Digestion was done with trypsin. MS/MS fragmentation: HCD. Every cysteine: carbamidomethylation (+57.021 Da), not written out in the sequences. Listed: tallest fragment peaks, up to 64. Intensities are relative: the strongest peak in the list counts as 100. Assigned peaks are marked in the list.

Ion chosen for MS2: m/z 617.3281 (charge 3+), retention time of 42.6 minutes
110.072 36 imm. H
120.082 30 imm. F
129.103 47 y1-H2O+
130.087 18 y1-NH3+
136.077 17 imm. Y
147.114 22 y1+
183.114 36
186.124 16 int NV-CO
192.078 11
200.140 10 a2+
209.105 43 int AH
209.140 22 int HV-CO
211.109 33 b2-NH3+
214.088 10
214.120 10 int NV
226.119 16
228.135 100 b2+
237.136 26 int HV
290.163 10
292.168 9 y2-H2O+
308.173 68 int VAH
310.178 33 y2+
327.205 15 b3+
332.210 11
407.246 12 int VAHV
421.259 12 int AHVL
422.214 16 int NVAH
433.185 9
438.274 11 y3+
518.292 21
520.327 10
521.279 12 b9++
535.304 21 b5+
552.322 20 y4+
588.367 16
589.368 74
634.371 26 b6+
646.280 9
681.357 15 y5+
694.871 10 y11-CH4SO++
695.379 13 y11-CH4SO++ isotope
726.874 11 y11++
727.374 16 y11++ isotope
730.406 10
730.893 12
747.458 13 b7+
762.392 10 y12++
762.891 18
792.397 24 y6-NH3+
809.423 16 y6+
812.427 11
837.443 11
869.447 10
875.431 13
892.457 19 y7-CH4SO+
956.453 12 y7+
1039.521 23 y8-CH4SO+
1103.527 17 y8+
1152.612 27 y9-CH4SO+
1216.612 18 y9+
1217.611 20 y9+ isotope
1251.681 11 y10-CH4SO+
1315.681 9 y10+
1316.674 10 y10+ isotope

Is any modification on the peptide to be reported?
Yes. What should be reported: oxidation on M9.

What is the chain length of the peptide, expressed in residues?
Its length is 15 residues.

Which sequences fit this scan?
LNVAHVLFM[+15.9949]QENKYK (confident, 99%)